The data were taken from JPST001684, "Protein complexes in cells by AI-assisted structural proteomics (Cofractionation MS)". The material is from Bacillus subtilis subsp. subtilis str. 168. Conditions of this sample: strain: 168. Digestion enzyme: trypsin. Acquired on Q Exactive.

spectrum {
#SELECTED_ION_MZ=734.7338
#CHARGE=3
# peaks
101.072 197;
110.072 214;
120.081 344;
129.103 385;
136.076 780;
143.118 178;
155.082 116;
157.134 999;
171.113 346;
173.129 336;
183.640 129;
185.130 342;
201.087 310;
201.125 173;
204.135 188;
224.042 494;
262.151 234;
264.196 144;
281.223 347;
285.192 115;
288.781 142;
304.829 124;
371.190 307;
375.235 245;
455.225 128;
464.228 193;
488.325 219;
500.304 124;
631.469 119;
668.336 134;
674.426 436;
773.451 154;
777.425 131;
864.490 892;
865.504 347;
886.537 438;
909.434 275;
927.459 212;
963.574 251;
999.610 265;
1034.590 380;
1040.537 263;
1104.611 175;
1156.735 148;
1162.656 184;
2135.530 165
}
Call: SQHTTLSTALQAVW[Trp->Kynurenin]SVLISR
Certainty: good
Formula: C96H160N28O31; Precursor error: -0.4 ppm; Cleavages seen: 10 of 19; Source protein: Surfactin synthase subunit 3 (srfAC, Q08787); Residues: 249-268; Taxon: Bacillus subtilis; Measured neutral mass: 2201.180 Da; Residues the ladder does not order: S1-L6, S7-A9, S15-V16, S19-R20
Assigned peaks:
262.151 → y2
375.235 → y3
488.325 → y4
674.426 → y6
864.490 → y7
963.574 → y8
1034.590 → y9
1162.656 → y10
668.336 → b6
927.459 → b9
464.228 → b9^2
1040.537 → b10
285.192 → y5-H2O^2
909.434 → b9-H2O
455.225 → b9-H2O^2
101.072 → immonium Q
110.072 → immonium H